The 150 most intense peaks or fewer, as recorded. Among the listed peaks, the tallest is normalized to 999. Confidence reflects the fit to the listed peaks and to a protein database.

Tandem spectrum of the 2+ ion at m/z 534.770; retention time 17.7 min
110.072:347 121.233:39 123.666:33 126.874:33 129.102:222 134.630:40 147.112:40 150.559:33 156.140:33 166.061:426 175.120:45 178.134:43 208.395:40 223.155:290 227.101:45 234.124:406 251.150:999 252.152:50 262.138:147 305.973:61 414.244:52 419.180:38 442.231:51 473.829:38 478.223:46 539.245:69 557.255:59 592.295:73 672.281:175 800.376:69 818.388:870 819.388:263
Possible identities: {"LHPESKDDK": "99%"}
Modified residues: none
Chemical formula: C45H73N13O17
Share of listed intensity explained: 72%
Bonds covered: 5 of 8
From protein: T-complex protein 1 subunit alpha (TCP1, P17987)
Position in protein: 533-541
Protein's organism: Homo sapiens
Precursor neutral mass: 1067.525 Da
Annotated peaks:
  110.07 imm H
  129.10 y1-H2O
  147.11 y1
  223.16 a2
  227.10 int. PE
  251.15 b2
  252.15 b2 iso1
  262.14 y2
  442.23 int. PESK
  478.22 y8(2+)
  557.26 int. PESKD
  592.30 y5
  672.28 int. PESKDD
  800.38 y7-H2O
  818.39 y7
  819.39 y7 iso1

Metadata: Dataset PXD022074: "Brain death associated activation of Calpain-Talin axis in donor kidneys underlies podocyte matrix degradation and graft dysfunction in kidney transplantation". The sample material stems from Homo sapiens. Recorded for this sample: run type: fraction series; material: kidney cortex biopsy, pooled; fraction: gel slice 12. The digest was prepared with trypsin. Spectra were acquired on Q Exactive HF.